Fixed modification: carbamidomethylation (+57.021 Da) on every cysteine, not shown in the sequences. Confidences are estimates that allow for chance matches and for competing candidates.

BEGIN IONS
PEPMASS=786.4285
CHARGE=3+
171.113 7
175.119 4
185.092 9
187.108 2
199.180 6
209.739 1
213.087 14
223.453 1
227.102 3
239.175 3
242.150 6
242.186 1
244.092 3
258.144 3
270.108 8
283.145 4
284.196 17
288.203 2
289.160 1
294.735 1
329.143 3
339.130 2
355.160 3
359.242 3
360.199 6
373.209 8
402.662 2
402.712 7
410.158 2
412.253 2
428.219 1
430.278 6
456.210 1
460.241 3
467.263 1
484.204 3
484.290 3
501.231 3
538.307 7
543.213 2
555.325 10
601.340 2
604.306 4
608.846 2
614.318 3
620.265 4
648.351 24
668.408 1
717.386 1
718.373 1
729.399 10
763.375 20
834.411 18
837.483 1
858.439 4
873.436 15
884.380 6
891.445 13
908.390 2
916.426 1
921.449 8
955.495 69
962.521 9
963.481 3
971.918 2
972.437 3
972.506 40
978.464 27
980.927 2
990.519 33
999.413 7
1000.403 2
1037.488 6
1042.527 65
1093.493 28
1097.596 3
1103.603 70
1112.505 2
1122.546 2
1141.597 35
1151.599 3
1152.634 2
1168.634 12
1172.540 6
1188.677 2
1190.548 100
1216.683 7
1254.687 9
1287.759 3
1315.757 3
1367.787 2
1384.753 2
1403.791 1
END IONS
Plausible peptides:
1) RYFHISSVLIVSPEQQIANR (very strong)
Modifications: none
Monoisotopic mass: 2356.2652 Da
Mass error: -0.6 ppm
Matched intensity: 50%
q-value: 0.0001
Source protein: Probable transcription termination protein NusA (nusA, A0A060HPV4)
Residues: 134-153
Protein's organism: Nitrososphaera viennensis
Observed mass: 2356.264 Da
Peaks accounted for:
* 175.119 = y1+
* 185.092 = int SP
* 187.108 = int SV
* 227.102 = int PE
* 242.150 = int QI
* 289.160 = y2+
* 355.160 = int PEQ
* 360.199 = y3+
* 402.712 = b6++
* 601.340 = y5+
* 604.306 = b4+
* 608.846 = b10++
* 717.386 = b5+
* 729.399 = y6+
* 858.439 = y7+
* 873.436 = b7-H2O+
* 891.445 = b7+
* 955.495 = y8+
* 962.521 = a8+
* 972.506 = b8-H2O+
* 990.519 = b8+
* 1042.527 = y9+
* 1103.603 = b9+
* 1141.597 = y10+
* 1216.683 = b10+
* 1254.687 = y11+
* 1287.759 = a11+
* 1315.757 = b11+
* 1367.787 = y12+
* 1384.753 = b12-H2O+

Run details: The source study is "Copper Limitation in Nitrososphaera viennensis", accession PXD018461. Sample: Nitrososphaera viennensis EN76. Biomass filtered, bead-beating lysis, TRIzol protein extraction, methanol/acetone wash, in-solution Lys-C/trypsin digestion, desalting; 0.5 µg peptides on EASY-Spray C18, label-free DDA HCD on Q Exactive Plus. Sample details: strain: EN76; material: cells; treatment: copper limitation (TETA chelator); time: 13 days; extract: TRIzol protein extract. Digestion enzyme: trypsin. The instrument was Q Exactive Plus. Fragment m/z values are singly charged equivalents where a charge could be assigned, and as recorded otherwise.